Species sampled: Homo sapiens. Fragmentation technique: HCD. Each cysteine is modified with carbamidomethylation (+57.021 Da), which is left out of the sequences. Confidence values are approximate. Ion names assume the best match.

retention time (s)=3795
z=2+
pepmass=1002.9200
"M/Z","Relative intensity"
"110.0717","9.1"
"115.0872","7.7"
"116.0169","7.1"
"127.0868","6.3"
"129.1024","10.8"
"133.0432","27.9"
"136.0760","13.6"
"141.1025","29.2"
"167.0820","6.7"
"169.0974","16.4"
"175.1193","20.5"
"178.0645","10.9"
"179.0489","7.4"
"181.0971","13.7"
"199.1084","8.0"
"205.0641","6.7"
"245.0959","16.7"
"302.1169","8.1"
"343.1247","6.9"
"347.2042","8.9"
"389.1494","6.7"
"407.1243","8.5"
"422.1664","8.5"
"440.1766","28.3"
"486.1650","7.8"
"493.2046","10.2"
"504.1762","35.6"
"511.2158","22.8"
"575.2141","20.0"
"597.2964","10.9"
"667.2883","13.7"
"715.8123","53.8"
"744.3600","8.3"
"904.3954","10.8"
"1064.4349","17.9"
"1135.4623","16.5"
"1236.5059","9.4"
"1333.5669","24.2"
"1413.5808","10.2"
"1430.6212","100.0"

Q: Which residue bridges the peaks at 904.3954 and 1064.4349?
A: Measured gap 160.0395 versus residue mass 160.0306: a match to cysteine (C) with carbamidomethylation.

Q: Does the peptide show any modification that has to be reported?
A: Modified: yes (oxidation on M3).

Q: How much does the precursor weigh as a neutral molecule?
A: 2003.825 Da = 2 × (m/z − 1.00728).

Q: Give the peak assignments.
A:
175.1193 y1 +R
347.2042 y3 +TA
597.2964 y5 +SY
744.3600 y6 +F
904.3954 y7 +C
1064.4349 y8 +C
1135.4623 y9 +A
1236.5059 y10 +T
1333.5669 y11 +P
667.2883 y11^2
1430.6212 y12 +P
715.8123 y12^2
169.0974 b2 +AP
575.2141 b6
1413.5808 y12-NH3
511.2158 b6-CH4SO
141.1025 a2
181.0971 internal PT-H2O
199.1084 internal PT
205.0641 internal M[Oxidation]G
245.0959 internal PM[Oxidation]
302.1169 internal PM[Oxidation]G
389.1494 internal PM[Oxidation]GS
407.1243 internal M[Oxidation]GSD
504.1762 internal PM[Oxidation]GSD
133.0432 imm(C(cam))
136.0760 imm(Y)

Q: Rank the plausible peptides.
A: APM[Oxidation]GSDPPTACCFSYTAR
P(correct): 0.99

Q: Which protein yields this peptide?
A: C-C motif chemokine 4 (CCL4, P13236), residues 24 to 41; the same sequence is also encoded elsewhere (other genes: 1).

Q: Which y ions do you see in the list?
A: y1, y3, y5, y6, y7, y8, y9, y10, y11 and y12.

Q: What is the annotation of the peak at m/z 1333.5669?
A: The peak at m/z 1333.5669 belongs to y11, i.e. the last 11 residues (PTACCFSYTAR), charge 1+.